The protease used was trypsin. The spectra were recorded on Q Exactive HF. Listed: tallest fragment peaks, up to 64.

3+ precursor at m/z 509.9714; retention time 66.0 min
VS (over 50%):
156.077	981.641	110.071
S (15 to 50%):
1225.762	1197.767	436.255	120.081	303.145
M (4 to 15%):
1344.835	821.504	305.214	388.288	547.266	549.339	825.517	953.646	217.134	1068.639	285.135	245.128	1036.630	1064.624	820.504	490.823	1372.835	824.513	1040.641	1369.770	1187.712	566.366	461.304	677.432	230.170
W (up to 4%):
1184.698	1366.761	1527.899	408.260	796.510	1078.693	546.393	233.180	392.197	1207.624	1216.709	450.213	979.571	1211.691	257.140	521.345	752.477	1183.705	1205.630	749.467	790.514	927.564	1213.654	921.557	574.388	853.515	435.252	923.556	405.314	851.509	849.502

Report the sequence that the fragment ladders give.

From precursor m/z 509.9714 and charge 3+, the neutral mass comes to 1526.892 Da.

Reading from the C-terminal end, the y series starts at water plus a proton (19.018):
y1 156.077: +137.059 = H
y2 303.145: +147.068 = F
y3 450.213: +147.068 = F
y4 547.266: +97.053 = P
y5 979.571: +432.305 = K(+304.21)
Subtracting the last y ion from MH+: 548.33 = a mass that would fit F + P, or L/I + M, after taking off the terminal +304.21

b ions read from the N-terminal end; the starting point is a proton (1.007):
b1 436.255: +435.248 = M with the terminal +304.21
b2 549.339: +113.084 = L/I
b3 981.641: +432.302 = K(+304.21)
b4 1078.693: +97.052 = P
b5 1225.762: +147.069 = F
b6 1372.835: +147.073 = F
From the last b ion up to MH+ less water: 137.05 = H

We match the spectrum to [+304.2071]-MIK[+304.2071]PFFH, calculated mass 1526.893 Da. Telling L from I takes more than these masses.

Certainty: 99%
Fragment assignments: 156.08 y1 +H, 303.15 y2 +F, 450.21 y3 +F, 547.27 y4 +P, 979.57 y5 +K[+304.2071], 436.26 b1 +[+304.2071]-M, 549.34 b2 +I, 981.64 b3 +K[+304.2071], 1078.69 b4 +P, 1225.76 b5 +F, 1372.84 b6 +F, 285.14 y2-H2O, 408.26 a1, 521.35 a2, 953.65 a3, 1197.77 a5, 1344.84 a6, 1527.90 precursor, 217.13 internal PF-CO, 245.13 internal PF, 392.20 internal PFF, 546.39 internal IK[+304.2071], 677.43 internal K[+304.2071]PF, 790.51 internal IK[+304.2071]PF, 110.07 imm. H, 120.08 imm. F, 305.21 cleaved tag